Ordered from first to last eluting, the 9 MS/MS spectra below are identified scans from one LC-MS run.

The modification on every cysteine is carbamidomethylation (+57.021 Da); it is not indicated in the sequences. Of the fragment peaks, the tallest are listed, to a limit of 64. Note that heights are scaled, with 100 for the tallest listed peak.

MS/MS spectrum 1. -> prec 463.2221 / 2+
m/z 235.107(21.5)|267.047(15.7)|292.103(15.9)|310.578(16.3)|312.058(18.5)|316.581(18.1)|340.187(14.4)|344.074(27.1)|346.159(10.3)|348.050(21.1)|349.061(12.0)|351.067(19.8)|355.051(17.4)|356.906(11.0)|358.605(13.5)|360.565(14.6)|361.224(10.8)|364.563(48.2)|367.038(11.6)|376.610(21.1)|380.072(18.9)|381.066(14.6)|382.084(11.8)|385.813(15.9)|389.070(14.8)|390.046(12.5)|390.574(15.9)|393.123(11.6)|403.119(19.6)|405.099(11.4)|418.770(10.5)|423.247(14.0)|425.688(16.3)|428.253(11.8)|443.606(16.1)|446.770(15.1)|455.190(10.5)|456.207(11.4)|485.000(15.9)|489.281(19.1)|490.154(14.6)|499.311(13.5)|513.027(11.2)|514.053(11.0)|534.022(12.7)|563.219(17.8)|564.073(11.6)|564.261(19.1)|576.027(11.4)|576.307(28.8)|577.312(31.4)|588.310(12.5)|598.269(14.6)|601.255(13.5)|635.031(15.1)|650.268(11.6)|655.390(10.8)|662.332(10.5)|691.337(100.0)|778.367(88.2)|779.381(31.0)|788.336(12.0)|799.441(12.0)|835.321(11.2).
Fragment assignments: {"y(3)": 361.224, "y(4)": 489.281, "y(5)": 576.307, "y(6)": 691.337, "y(7)": 778.367, "b(2)": 235.107}
Peptide matches:
1. FSDSQSVR: firm
Modified residues: none

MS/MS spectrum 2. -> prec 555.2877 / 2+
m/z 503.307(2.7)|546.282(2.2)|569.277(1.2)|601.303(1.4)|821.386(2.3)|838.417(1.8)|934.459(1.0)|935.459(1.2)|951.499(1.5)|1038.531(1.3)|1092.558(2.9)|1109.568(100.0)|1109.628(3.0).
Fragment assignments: {"y(4)": 503.307, "y(7)": 838.417, "y(8)": 951.499, "y(9)": 1038.531, "b(9)": 935.459, "y(5)-NH3": 601.303, "y(7)-NH3": 821.386, "precursor-H2O^2": 546.282, "precursor": 1109.568}
Peptide matches:
1. ASLGYDATRR: good
Modified residues: none

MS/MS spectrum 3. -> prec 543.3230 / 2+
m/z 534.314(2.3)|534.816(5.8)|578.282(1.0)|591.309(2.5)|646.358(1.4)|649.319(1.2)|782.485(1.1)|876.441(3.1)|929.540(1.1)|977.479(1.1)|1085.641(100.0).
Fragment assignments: {"y(6)": 646.358, "y(9)": 929.540, "b(8)": 782.485, "precursor-H2O^2": 534.314, "precursor-NH3^2": 534.816, "precursor": 1085.641}
Peptide matches:
1. RVALLTAGER: good
Modified residues: none

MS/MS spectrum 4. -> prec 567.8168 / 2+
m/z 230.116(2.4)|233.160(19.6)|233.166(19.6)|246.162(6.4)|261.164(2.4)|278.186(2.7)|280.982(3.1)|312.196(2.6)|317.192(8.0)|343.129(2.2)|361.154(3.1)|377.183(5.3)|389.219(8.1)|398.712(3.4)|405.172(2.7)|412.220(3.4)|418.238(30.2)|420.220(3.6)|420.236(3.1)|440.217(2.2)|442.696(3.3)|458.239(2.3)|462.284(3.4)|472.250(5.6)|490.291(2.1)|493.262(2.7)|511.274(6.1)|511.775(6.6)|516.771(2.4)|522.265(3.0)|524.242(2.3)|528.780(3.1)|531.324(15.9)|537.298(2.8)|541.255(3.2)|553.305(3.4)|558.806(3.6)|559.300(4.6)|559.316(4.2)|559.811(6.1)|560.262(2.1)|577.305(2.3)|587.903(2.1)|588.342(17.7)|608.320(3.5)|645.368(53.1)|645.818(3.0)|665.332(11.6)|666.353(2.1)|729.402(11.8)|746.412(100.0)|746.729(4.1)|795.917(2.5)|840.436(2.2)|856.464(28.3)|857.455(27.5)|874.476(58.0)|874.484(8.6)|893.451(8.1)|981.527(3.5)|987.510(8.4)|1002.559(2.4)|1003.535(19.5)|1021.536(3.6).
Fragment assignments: {"y(3)": 317.192, "y(4)": 418.238, "y(5)": 531.324, "y(6)": 588.342, "y(7)": 645.368, "y(8)": 746.412, "y(9)": 874.476, "y(10)": 1021.536, "y(10)^2": 511.274, "b(2)": 261.164, "b(3)": 389.219, "y(8)-NH3": 729.402, "y(9)-H2O": 856.464, "y(9)-NH3": 857.455, "y(10)-H2O": 1003.535, "b(4)-H2O": 472.250, "a(2)": 233.166, "precursor-H2O^2": 558.806, "precursor-NH3^2": 559.300, "int(FQT)": 377.183, "y(10)^2 M+1": 511.775}
Peptide matches:
1. LFQTGGLTAAR: firm
Modified residues: none

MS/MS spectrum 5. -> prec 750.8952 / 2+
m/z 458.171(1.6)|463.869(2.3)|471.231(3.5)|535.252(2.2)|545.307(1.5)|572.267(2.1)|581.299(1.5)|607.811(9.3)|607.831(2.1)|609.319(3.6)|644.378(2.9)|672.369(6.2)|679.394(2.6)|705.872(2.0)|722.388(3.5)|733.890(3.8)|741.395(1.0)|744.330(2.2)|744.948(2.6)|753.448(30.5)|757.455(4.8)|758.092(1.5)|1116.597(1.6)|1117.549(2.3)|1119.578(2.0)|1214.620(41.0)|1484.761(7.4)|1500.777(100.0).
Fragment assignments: {"y(5)": 545.307, "y(6)": 644.378, "y(7)": 757.455, "y(11)": 1117.549, "y(12)": 1214.620, "y(12)^2": 607.811, "y(14)^2": 722.388, "b(8)": 744.330, "precursor": 1500.777, "int(PGGMD)": 458.171}
Peptide matches:
1. GTKPGGMDLVVEAAR: good
Modified residues: none

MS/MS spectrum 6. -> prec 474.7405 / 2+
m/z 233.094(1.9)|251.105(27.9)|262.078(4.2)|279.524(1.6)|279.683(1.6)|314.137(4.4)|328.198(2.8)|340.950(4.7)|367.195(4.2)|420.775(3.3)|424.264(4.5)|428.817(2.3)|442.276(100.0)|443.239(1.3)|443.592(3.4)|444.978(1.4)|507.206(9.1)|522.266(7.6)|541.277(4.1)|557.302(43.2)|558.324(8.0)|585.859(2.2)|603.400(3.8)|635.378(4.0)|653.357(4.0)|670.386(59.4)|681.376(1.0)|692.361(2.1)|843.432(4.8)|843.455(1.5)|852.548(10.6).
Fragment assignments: {"y(4)": 442.276, "y(5)": 557.302, "y(6)": 670.386, "b(4)": 507.206, "y(3)-NH3": 328.198, "y(4)-H2O": 424.264, "y(6)-NH3": 653.357, "a(2)": 251.105}
Peptide matches:
1. DYLDPLGR: good
Modified residues: none

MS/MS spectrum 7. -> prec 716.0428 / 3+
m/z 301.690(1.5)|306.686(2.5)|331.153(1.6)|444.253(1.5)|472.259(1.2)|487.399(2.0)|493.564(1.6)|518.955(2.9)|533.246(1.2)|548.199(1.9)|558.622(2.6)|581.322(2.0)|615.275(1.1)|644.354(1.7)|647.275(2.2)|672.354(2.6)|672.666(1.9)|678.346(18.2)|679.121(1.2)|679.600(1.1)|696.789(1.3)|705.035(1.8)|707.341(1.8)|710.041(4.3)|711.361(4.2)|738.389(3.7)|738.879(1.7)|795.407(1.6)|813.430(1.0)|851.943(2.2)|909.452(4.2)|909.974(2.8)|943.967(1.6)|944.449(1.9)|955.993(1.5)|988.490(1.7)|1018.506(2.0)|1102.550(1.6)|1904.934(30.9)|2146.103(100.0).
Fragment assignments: {"y(5)^2": 301.690, "y(14)^2": 795.407, "y(15)^2": 851.943, "y(16)^2": 909.452, "y(17)": 1904.934, "y(18)^3": 678.346, "b(4)": 444.253, "b(6)": 672.354, "y(4)-NH3": 472.259, "y(7)-H2O": 813.430, "y(17)-H2O^2": 943.967, "y(17)-NH3^2": 944.449, "precursor-H2O^3": 710.041, "precursor": 2146.103}
Peptide matches:
1. IKSDIDSLDNITNDLRASR: good
Modified residues: none

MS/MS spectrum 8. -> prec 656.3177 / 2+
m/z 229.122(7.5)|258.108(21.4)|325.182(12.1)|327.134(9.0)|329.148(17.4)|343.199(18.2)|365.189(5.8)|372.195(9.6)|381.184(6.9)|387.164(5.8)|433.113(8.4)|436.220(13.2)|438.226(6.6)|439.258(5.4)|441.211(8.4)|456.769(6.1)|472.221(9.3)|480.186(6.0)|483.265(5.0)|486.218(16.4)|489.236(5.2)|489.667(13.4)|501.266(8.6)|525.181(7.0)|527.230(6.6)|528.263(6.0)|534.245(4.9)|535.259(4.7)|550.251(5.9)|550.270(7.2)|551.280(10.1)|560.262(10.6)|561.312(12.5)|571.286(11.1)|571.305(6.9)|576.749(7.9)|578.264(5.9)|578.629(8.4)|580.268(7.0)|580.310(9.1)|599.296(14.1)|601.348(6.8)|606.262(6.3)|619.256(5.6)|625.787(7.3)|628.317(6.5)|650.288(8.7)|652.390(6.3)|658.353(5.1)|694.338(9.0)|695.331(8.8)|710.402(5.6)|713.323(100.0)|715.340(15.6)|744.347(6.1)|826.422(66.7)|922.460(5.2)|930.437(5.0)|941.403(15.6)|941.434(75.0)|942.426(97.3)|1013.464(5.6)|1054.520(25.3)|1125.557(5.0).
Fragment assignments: {"y(3)": 365.189, "y(4)": 436.220, "y(5)": 550.270, "y(6)": 713.323, "y(8)": 941.434, "y(9)": 1054.520, "y(10)": 1125.557, "b(3)": 258.108, "b(5)": 486.218, "b(6)": 599.296, "b(7)-H2O": 744.347, "a(6)": 571.305, "int(YNAM)": 480.186}
Peptide matches:
1. ADAIDLYNAMSK: firm
Modified residues: none

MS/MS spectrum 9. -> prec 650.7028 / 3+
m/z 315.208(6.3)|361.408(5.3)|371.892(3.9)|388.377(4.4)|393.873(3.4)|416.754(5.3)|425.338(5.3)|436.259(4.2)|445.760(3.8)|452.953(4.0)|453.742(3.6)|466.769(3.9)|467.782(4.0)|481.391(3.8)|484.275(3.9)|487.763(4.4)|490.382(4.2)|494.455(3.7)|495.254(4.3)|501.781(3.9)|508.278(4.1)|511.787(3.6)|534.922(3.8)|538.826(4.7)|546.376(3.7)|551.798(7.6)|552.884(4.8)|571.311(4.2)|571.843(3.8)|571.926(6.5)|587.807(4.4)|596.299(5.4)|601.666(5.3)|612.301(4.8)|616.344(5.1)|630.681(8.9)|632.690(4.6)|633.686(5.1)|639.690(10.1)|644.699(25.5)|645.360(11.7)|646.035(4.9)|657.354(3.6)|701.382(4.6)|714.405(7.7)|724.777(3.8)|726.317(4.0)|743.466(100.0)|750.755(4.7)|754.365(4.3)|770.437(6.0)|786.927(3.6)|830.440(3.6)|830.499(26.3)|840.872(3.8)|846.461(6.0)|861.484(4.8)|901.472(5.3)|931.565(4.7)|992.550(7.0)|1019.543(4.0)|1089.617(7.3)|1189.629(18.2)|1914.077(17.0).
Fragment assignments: {"y(7)": 743.466, "y(8)": 830.499, "y(11)": 1089.617, "b(8)": 861.484, "b(10)": 1019.543, "b(9)-NH3": 901.472, "b(11)-H2O^2": 551.798, "b(12)-H2O": 1189.629, "precursor-H2O^3": 644.699, "int(PTAIT)": 484.275}
Peptide matches:
1. LKNTGSLFGTTSPTAITIK: good
Modified residues: none

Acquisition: Material from Caulobacter vibrioides NA1000 was analysed. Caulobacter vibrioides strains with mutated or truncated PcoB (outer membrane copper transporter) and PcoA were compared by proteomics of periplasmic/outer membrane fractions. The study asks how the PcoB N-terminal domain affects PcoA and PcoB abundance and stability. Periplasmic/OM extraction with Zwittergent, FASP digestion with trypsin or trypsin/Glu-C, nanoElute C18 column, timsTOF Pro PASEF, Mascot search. Conditions of this sample: strain: NA1000; medium: PYE. Proteolysis: trypsin. Spectra were acquired on timsTOF Pro.